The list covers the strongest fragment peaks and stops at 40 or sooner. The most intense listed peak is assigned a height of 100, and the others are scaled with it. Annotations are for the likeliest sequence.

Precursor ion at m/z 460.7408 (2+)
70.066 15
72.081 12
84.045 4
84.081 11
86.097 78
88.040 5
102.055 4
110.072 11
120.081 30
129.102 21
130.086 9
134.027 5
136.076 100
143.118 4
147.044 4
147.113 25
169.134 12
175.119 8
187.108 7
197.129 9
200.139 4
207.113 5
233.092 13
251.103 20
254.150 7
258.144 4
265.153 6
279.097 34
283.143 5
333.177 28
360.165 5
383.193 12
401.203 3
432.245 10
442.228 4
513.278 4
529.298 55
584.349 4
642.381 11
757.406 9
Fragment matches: 70.066 -> imm(P); 72.081 -> imm(V); 84.045 -> imm(E-18); 84.081 -> imm(K-17); 86.097 -> imm(L/I); 88.040 -> imm(D); 102.055 -> imm(E); 129.102 -> y1-18; 130.086 -> y1-17; 136.076 -> imm(Y); 147.113 -> y1; 169.134 -> PV-28 internal; 197.129 -> PV internal; 251.103 -> a2; 254.150 -> PVG internal; 258.144 -> y2-18; 265.153 -> y5^2+; 279.097 -> b2; 333.177 -> y3; 383.193 -> PVGE internal; 432.245 -> y4; 529.298 -> y5; 642.381 -> y6; 757.406 -> y7
Putative peptide: YDIPVGEK - confident
Formula: C42H65N9O14
Theoretical neutral mass: 919.4651 Da
Intensity explained: 81%
Bonds covered: 6 of 7
Measured neutral mass: 919.467 Da
Order not fixed by the main ion series: G6-E7

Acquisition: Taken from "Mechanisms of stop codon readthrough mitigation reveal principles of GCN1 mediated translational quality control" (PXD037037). Species listed for the study: Caenorhabditis elegans and Homo sapiens. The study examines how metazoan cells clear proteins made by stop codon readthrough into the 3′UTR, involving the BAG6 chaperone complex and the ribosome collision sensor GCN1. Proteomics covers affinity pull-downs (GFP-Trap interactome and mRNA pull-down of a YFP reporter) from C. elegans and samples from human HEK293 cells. Protease used: trypsin. Note that the data were acquired on Q Exactive HF with HCD fragmentation.